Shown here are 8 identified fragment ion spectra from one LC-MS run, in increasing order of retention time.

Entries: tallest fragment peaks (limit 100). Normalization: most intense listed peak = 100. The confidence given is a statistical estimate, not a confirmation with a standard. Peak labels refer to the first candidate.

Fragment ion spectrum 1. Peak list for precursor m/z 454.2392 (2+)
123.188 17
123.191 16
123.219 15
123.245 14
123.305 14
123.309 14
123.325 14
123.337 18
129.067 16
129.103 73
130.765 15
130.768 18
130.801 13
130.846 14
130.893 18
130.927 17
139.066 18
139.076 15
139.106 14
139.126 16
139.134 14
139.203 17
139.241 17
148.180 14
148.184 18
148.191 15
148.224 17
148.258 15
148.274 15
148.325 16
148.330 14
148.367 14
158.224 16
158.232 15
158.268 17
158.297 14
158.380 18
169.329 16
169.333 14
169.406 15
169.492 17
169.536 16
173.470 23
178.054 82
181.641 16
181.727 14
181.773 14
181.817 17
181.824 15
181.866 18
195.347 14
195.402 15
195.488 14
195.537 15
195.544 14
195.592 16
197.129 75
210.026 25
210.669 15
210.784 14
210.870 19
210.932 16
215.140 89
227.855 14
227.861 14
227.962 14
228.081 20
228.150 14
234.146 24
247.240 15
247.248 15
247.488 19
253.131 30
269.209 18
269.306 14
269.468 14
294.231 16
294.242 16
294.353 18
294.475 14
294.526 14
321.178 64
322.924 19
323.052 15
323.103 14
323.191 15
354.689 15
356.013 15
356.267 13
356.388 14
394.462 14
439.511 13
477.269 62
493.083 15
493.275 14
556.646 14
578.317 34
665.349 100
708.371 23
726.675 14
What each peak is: 129.103: y1-H2O+, 215.140: a2+, 234.146: y2+, 321.178: y3+, 477.269: y5+, 578.317: y6+, 665.349: y7+
Ranking:
#1 EISTGVSSK - secure, 99%
Bond coverage: 5 of 8

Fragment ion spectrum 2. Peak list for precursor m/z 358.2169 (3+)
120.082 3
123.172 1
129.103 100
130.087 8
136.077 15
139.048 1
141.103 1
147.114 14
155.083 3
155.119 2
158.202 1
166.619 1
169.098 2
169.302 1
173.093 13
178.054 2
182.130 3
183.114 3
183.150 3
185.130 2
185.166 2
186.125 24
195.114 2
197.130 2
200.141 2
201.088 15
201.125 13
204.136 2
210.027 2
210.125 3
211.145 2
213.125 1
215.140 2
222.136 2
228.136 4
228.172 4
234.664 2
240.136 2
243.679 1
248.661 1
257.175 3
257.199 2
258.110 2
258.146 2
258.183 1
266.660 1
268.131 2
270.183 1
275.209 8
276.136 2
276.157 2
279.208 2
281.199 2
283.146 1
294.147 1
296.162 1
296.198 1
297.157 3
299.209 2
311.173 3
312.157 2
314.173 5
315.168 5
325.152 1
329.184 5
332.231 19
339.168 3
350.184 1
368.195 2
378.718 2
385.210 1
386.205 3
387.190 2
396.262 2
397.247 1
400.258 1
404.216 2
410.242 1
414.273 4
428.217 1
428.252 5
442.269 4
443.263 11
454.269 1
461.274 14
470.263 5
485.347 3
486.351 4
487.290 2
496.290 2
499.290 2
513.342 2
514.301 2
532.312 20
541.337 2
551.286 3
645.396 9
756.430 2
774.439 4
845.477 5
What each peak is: 129.103: y1-H2O+, 130.087: y1-NH3+, 141.103: b3-H2O++, 147.114: y1+, 166.619: y3++, 211.145: b2-NH3+, 222.136: y4-H2O++, 228.172: b2+, 257.199: y2-H2O+, 258.110: internal AEG, 258.146: y5-NH3++, 258.183: y2-NH3+, 266.660: y5++, 275.209: y2+, 281.199: b3-H2O+, 296.162: internal AEI-H2O, 297.157: internal EGK-H2O, 299.209: b3+, 311.173: internal KAE-H2O, 314.173: internal AEI, 315.168: internal EGK, 329.184: internal KAE, 332.231: y3+, 378.718: y7-H2O++, 385.210: internal AEIA, 386.205: internal AEGK, 400.258: a4+, 410.242: b4-H2O+, 428.252: b4+, 442.269: internal KAEI, 443.263: y4-H2O+, 461.274: y4+, 487.290: y9++, 513.342: a5+, 514.301: y5-H2O+, 532.312: y5+, 541.337: b5+, 645.396: y6+, 756.430: y7-H2O+, 774.439: y7+, 845.477: y8+
Ranking:
#1 VKAEIAEGKK - secure, 99%
Bond coverage: 9 of 9

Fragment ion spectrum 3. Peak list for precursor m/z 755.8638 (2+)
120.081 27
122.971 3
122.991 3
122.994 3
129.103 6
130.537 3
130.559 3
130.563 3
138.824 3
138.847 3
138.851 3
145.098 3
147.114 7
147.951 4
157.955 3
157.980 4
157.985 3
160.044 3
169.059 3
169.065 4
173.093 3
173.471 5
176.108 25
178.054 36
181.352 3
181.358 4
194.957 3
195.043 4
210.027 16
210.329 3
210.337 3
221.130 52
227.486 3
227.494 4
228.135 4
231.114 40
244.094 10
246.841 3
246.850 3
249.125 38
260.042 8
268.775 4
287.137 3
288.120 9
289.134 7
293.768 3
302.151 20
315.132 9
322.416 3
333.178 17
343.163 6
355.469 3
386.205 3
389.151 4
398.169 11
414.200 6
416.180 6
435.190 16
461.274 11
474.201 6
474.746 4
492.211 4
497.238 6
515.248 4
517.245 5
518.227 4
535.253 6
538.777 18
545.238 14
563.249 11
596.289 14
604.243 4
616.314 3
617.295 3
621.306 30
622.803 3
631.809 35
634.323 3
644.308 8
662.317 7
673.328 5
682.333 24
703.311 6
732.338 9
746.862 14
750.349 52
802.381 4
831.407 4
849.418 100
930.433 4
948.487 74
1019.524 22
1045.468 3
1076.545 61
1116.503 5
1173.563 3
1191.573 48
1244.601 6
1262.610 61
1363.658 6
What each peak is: 120.081: immonium F, 129.103: y1-H2O+, 145.098: internal TA-CO, 147.114: y1+, 173.093: internal TA, 221.130: a2+, 228.135: internal GAV, 231.114: b2-H2O+, 244.094: internal ADG, 249.125: b2+, 288.120: internal TAD, 289.134: internal C[Carbamidomethyl]K, 302.151: b3-H2O+, 315.132: internal ADGA, 333.178: y3+, 343.163: internal DGAV, 389.151: internal VEC[Carbamidomethyl], 435.190: b4+, 461.274: y4+, 474.201: b5-H2O+, 474.746: y8++, 492.211: b5+, 517.245: internal VEC[Carbamidomethyl]K, 535.253: a6+, 538.777: y10++, 545.238: b6-H2O+, 563.249: b6+, 596.289: y11++, 621.306: y5+, 622.803: y12-H2O++, 631.809: y12++, 634.323: a7+, 644.308: b7-H2O+, 662.317: b7+, 673.328: y13-H2O++, 682.333: y13++, 732.338: y6-H2O+, 746.862: prec-H2O++, 750.349: y6+, 831.407: y7-H2O+, 849.418: y7+, 948.487: y8+, 1019.524: y9+, 1076.545: y10+, 1173.563: y11-H2O+, 1191.573: y11+, 1244.601: y12-H2O+, 1262.610: y12+, 1363.658: y13+
Ranking:
#1 FTADGAVVEC[Carbamidomethyl]KGEK - secure, 99%
Bond coverage: 12 of 13

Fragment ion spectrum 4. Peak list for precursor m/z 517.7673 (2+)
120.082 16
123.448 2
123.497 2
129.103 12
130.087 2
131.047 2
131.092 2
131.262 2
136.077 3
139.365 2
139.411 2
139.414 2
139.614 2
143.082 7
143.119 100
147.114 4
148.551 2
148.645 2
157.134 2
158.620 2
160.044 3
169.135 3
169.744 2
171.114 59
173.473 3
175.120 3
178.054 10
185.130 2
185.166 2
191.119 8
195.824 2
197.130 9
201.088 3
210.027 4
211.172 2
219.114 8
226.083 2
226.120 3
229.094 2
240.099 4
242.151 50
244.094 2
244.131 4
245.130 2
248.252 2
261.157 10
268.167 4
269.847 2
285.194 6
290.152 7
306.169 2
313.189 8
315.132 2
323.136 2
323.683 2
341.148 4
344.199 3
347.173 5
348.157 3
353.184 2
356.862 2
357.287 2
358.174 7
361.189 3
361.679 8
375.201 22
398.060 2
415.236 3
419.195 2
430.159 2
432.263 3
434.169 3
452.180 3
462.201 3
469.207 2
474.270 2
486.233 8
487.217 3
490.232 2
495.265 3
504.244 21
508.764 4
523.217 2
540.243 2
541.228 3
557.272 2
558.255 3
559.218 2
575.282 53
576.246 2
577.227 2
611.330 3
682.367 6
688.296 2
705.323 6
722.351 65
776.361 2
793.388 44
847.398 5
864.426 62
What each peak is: 120.082: immonium F, 129.103: y1-H2O+, 130.087: y1-NH3+, 143.082: internal AA, 143.119: a2+, 147.114: y1+, 157.134: internal IA-CO, 171.114: b2+, 185.130: internal IA, 191.119: internal AF-CO, 201.088: internal AE, 219.114: internal AF, 226.083: internal EN-H2O, 229.094: internal NN, 242.151: b3+, 244.094: internal EN, 244.131: y2-NH3+, 261.157: y2+, 285.194: a4+, 290.152: internal AAF, 313.189: b4+, 315.132: internal AEN, 348.157: internal FAE, 358.174: y3-NH3+, 361.189: internal AAFA, 361.679: y6++, 375.201: y3+, 419.195: internal AFAE, 462.201: internal FAEN, 486.233: y4-H2O+, 487.217: y4-NH3+, 504.244: y4+, 508.764: prec-H2O++, 557.272: y5-H2O+, 558.255: y5-NH3+, 575.282: y5+, 705.323: y6-NH3+, 722.351: y6+, 776.361: y7-NH3+, 793.388: y7+, 847.398: y8-NH3+, 864.426: y8+
Ranking:
#1 GIAAFAENNK - secure, 99%
Bond coverage: 8 of 9

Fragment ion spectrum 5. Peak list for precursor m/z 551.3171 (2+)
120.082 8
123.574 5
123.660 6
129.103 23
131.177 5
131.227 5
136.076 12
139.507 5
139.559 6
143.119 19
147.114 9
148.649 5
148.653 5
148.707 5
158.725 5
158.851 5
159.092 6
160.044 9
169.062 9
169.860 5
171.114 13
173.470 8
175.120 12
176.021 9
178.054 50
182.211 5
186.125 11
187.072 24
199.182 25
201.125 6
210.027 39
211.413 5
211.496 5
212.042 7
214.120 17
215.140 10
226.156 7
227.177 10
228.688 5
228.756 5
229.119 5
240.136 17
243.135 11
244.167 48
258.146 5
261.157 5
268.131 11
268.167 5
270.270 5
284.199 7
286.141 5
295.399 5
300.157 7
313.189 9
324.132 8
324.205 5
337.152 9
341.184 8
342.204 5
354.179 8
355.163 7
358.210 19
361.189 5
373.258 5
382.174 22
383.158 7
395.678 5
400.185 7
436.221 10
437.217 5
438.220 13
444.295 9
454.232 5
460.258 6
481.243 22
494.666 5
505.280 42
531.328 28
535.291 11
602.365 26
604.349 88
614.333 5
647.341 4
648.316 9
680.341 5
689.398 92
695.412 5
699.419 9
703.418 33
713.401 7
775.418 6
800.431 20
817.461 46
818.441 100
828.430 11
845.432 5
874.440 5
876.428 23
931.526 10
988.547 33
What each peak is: 143.119: a1+, 175.120: y1+, 284.199: b2+, 531.328: y4+, 602.365: y5+, 689.398: y6+, 800.431: y7-H2O+, 818.441: y7+, 931.526: y8+
Ranking:
#1 K[Acetyl]IESAKDLR - probable, 95%
Bond coverage: 6 of 8

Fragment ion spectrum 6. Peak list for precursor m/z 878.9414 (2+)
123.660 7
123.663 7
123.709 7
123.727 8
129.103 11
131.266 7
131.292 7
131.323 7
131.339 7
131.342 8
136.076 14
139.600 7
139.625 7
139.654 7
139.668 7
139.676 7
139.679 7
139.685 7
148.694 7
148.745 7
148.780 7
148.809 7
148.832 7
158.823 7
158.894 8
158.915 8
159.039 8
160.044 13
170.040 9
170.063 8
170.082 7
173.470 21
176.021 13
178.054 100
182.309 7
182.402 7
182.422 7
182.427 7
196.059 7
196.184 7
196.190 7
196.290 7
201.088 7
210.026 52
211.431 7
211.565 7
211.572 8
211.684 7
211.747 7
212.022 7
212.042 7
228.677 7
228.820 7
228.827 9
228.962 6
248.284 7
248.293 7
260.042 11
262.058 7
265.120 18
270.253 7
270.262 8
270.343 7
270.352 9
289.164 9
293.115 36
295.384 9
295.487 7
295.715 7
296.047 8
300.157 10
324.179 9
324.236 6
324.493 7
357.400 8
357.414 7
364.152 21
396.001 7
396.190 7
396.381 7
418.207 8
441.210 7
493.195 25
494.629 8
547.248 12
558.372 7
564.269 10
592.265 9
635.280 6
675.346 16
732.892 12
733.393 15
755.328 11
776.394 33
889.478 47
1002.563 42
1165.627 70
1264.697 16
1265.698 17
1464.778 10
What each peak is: 136.076: immonium Y, 265.120: a2+, 289.164: y3+, 293.115: b2+, 300.157: internal AEV, 364.152: b3+, 418.207: y4+, 493.195: b4+, 547.248: y5+, 564.269: a5+, 592.265: b5+, 675.346: y6+, 732.892: y13++, 733.393: y13++ iso1, 755.328: b6+, 776.394: y7+, 889.478: y8+, 1002.563: y9+, 1165.627: y10+, 1264.697: y11+, 1265.698: y11+ iso1, 1464.778: y13+
Ranking:
#1 YEAEVYILTKEEGGR - secure, 99%
Bond coverage: 11 of 14

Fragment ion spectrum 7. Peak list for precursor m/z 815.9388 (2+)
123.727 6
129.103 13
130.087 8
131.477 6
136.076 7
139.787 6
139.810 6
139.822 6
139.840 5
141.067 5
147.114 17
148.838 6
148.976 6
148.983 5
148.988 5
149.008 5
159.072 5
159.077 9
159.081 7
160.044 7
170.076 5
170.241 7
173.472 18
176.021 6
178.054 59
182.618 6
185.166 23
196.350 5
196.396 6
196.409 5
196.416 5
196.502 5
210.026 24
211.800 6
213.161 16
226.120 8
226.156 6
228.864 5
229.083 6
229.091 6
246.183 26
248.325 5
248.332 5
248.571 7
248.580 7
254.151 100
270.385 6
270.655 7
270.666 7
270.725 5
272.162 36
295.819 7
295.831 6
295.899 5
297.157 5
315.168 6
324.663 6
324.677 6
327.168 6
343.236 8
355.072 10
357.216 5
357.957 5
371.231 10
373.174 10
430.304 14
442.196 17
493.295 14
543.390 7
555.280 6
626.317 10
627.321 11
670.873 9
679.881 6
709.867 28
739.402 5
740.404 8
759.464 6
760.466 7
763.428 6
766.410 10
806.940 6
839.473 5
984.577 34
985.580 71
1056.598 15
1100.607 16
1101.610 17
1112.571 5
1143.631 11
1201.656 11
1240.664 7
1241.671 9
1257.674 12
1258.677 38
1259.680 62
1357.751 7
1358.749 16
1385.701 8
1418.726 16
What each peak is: 129.103: y1-H2O+, 130.087: y1-NH3+, 147.114: y1+, 185.166: a2+, 213.161: b2+, 246.183: y2+, 357.216: b4+, 709.867: y13++, 766.410: y14++, 806.940: prec-H2O++, 1056.598: y9+, 1143.631: y10+, 1385.701: b13+, 1418.726: y13+
Ranking:
#1 VLSGMSPDKVIEEVK - secure, 99%
Bond coverage: 7 of 14
Further peaks fit a co-eluting peptide: GTIVGTDPQTDIAIVK (2+, m/z 814.45): 159.077: b2+, 272.162: b3+, 371.231: b4+, 430.304: y4+, 543.390: y5+, 759.464: y7+, 984.577: y9+, 1257.674: y12+

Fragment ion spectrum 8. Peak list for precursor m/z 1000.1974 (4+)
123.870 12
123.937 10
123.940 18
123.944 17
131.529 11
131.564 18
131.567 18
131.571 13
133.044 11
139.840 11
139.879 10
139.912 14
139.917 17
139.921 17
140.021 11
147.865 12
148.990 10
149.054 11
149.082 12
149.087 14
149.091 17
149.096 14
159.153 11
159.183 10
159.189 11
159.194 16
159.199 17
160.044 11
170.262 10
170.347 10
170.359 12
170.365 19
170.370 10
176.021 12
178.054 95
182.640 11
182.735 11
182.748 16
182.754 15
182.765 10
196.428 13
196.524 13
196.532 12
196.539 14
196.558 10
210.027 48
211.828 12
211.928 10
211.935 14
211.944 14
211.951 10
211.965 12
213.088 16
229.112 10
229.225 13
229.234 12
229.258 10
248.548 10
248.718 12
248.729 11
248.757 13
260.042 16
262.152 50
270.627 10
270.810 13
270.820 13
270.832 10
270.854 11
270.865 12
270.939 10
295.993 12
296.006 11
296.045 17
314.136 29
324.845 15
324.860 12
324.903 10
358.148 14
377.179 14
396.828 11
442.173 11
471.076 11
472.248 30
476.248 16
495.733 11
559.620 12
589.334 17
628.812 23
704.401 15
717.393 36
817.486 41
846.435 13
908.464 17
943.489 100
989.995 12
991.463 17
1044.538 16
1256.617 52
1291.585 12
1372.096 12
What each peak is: 133.044: immonium C(cam), 262.152: y2+, 314.136: internal PDT, 377.179: y3+, 472.248: y9++, 476.248: y4+, 589.334: y5+, 628.812: y12++, 704.401: b6+, 717.393: y7+, 817.486: b7+, 846.435: y8+, 908.464: b17++, 943.489: y9+, 989.995: b18++, 1044.538: y10+, 1256.617: y12+, 1291.585: b23++
Ranking:
#1 KVFLTDIPKQDSDGDGVYDEDDEC[Carbamidomethyl]PDTPEGAIVDSR - probable, 90%
Bond coverage: 14 of 35

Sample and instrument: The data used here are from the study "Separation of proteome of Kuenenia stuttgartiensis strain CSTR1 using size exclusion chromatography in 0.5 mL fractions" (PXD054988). The sample analysed here came from Candidatus Kuenenia stuttgartensis. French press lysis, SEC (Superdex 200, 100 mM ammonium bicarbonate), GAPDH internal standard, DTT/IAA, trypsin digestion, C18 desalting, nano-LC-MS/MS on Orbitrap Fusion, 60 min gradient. The sample: run type: fraction series; strain: CSTR1; material: cell extract; extract: size exclusion fraction F18 (0.5 mL); fraction: F18. The digest was prepared with trypsin. Mass spectrometer: Orbitrap Fusion. Fragmentation method: HCD.